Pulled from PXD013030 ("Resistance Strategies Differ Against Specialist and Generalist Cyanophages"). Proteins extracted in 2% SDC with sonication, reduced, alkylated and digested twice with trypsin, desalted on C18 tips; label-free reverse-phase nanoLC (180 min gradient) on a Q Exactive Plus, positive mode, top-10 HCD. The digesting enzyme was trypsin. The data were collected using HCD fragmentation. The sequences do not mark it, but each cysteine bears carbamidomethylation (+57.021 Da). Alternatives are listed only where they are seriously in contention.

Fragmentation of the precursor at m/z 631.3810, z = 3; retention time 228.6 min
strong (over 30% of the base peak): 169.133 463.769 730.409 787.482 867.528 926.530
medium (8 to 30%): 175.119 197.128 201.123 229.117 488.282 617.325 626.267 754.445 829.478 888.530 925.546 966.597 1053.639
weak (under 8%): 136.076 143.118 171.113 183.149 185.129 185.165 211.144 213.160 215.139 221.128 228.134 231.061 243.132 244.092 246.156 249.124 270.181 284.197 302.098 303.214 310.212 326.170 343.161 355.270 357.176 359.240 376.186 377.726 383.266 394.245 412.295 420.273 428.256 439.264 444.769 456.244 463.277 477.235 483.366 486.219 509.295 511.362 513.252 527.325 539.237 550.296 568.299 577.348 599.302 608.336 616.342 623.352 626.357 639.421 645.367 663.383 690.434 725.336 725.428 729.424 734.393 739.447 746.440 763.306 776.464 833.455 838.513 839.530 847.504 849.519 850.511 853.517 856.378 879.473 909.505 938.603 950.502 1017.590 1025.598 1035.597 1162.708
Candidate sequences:
1. KIGLVQDLVPVLEQ(deam)IAR (prob. 99%)
Formula: C86H150N22O25
Theoretical neutral mass: 1891.1142 Da
Mass error: +3.7 ppm
Backbone bonds with an ion: 13 of 16
Neutral mass: 1891.121 Da
Residues whose order the peaks leave open: K1-L4
Peak labels: 143.118 is internal IG-CO, 169.133 is internal VP-CO, 171.113 is internal IG, 175.119 is y1, 185.129 is internal IA, 185.165 is internal LV-CO, 197.128 is internal VP, 201.123 is internal DL-CO, 213.160 is internal LV, 215.139 is internal LE-CO, 228.134 is internal VQ, 229.117 is internal DL, 243.132 is internal LE, 244.092 is internal QD, 246.156 is y2, 270.181 is internal GLV, 284.197 is internal IGL, 310.212 is internal LVP, 343.161 is internal VQD, 357.176 is internal QDL, 359.240 is y3, 377.726 is b7^2+, 383.266 is internal IGLV, 412.295 is b4, 456.244 is internal LVQD, 463.769 is y8^2+, 483.366 is a5, 488.282 is y4, 511.362 is b5, 568.299 is internal PVLEQ(deam), 617.325 is y5, 639.421 is b6, 730.409 is y6, 754.445 is b7, 829.478 is y7, 839.530 is a8, 849.519 is b8-H2O, 867.528 is b8, 909.505 is y8-NH3, 926.530 is y8, 938.603 is a9, 966.597 is b9, 1025.598 is y9, 1162.708 is b11